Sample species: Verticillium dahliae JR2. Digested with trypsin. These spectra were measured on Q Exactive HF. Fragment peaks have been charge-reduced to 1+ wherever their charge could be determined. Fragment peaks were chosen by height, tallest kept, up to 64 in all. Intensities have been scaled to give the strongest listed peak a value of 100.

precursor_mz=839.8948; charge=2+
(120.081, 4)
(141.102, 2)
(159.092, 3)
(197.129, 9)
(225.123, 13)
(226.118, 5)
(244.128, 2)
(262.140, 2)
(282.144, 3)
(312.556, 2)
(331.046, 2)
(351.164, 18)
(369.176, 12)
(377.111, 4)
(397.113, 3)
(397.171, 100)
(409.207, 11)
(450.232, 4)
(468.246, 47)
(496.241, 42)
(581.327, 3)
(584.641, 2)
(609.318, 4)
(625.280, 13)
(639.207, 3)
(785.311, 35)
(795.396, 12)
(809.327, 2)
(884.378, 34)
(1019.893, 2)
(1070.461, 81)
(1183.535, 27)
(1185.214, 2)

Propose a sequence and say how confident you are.
#1 [Gln->pyro-Glu]-QLGDVIWVC[Carbamidomethyl]SEFDK 99%

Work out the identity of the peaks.
Imm-F	120.081
Imm-W	159.092
a2	197.129
b2	225.123
y2-H2O	244.128
y2	262.140
b3	282.144
a4	369.176
int C[Carbamidomethyl]SE	377.111
b4	397.171
y3	409.207
a5	468.246
b5	496.241
a6	581.327
b6	609.318
y5	625.280
y6	785.311
b7	795.396
y7	884.378
y8	1070.461
y9	1183.535

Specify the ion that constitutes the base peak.
You are looking at b4 at m/z 397.171, which corresponds to the first 4 residues (QLGD), charge 1+.

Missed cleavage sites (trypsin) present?
Count: 0.